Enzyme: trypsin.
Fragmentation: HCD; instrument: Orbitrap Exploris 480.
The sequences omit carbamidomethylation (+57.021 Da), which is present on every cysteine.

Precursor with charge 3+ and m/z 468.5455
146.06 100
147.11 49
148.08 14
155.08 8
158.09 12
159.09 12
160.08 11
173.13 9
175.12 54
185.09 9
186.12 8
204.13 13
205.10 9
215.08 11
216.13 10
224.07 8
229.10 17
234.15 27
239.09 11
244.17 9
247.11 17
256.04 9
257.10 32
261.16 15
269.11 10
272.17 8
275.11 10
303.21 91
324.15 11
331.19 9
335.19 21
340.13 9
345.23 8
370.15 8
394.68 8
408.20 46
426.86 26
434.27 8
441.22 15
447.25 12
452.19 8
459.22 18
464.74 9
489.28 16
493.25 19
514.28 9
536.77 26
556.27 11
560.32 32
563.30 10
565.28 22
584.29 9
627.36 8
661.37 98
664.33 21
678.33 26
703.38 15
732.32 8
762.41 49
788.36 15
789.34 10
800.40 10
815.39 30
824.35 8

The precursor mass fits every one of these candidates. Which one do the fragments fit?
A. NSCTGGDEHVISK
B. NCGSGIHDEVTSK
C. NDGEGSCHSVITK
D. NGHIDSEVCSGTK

NCGSGIHDEVTSK, listed as B. Matched b and y ion counts: 2 for A, 12 for B, 1 for C and 1 for D.

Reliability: 99%
What each peak is: y1 147.11, y2 234.15, y3 335.19, y4 434.27, y5 563.30, y6 678.33, y7 815.39, y7^2 408.20, y8^2 464.74, y9^2 493.25, y10^2 536.77, y11^2 565.28, y2-H2O 216.13, y3-H2O^2 159.09, y11-H2O^2 556.27